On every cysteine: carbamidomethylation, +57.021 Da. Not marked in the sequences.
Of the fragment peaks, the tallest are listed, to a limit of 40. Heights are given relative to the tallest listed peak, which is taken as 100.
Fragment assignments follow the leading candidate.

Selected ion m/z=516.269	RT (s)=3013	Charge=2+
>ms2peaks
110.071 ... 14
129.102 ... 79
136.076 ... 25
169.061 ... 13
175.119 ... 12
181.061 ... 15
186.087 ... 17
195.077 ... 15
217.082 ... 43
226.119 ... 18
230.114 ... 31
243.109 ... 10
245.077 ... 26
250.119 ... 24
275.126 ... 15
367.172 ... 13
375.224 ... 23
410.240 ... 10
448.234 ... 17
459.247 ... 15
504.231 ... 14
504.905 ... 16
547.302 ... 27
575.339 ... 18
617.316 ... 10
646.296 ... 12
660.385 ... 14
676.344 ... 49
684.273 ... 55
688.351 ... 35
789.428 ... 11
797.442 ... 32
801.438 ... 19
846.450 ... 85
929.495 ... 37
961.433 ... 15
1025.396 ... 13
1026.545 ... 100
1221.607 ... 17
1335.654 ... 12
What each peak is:
* 175.119 = y1
* 448.234 = y3
* 547.302 = y4
* 676.344 = y5
* 789.428 = y6
* 846.450 = y7
* 186.087 = b2
* 243.109 = b3
* 169.061 = b2-NH3
Match: GQGLEVICR 99%
Mods: only the fixed ones; Formula: C42H74N14O14S; Intensity explained: 23%; Backbone bonds with an ion: 6 of 8; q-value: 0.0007; Specificity: one end was not made by the enzyme

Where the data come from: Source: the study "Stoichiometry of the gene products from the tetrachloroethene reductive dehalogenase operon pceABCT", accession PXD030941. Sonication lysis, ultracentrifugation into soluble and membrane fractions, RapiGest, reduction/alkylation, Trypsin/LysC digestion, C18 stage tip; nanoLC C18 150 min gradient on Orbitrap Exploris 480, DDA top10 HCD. For digestion, trypsin was used. MS used: Orbitrap Exploris 480.